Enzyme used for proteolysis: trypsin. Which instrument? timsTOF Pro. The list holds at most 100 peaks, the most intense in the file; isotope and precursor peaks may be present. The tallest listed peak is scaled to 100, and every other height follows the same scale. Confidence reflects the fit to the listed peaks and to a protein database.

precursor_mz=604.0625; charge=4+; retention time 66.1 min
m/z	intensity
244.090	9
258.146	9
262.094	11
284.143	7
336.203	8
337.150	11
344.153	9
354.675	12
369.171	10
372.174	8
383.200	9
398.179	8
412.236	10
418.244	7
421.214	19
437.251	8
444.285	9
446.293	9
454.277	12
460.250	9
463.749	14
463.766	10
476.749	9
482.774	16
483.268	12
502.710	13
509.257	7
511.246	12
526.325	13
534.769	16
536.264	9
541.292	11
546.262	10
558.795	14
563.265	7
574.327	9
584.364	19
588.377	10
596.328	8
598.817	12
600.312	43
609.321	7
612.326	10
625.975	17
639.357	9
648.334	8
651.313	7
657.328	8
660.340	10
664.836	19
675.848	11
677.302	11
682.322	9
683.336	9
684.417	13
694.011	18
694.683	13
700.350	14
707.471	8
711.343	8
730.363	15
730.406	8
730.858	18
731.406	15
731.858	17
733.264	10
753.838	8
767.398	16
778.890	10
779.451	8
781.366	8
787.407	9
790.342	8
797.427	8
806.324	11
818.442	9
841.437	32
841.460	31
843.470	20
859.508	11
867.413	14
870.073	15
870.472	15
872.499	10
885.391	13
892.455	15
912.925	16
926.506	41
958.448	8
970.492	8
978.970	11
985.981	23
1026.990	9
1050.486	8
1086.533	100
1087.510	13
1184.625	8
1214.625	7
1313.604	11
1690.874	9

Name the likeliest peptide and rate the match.
ITTKPWNIMEIC[+57.0215]GGQTHSLVK - 0.99

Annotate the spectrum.
| m/z | ion |
|---|---|
| 446.293 | y4 |
| 684.417 | y6 |
| 926.506 | y9 |
| 463.749 | y9^2 |
| 1086.533 | y10 |
| 600.312 | y11^2 |
| 664.836 | y12^2 |
| 730.363 | y13^2 |
| 657.328 | y17^3 |
| 767.398 | y20^3 |
| 444.285 | b4 |
| 841.460 | b7 |
| 1214.625 | b10 |
| 534.769 | y10-H2O^2 |
| 598.817 | b10-H2O^2 |
| 412.236 | int(KPW) |
| 437.251 | int(HSLV) |

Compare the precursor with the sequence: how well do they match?
Taking 604.0646 as the calculated m/z, the error equals -3.5 ppm.

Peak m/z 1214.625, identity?
At m/z 1214.625: b10, corresponding to the first 10 residues (ITTKPWNIME), charge 1+.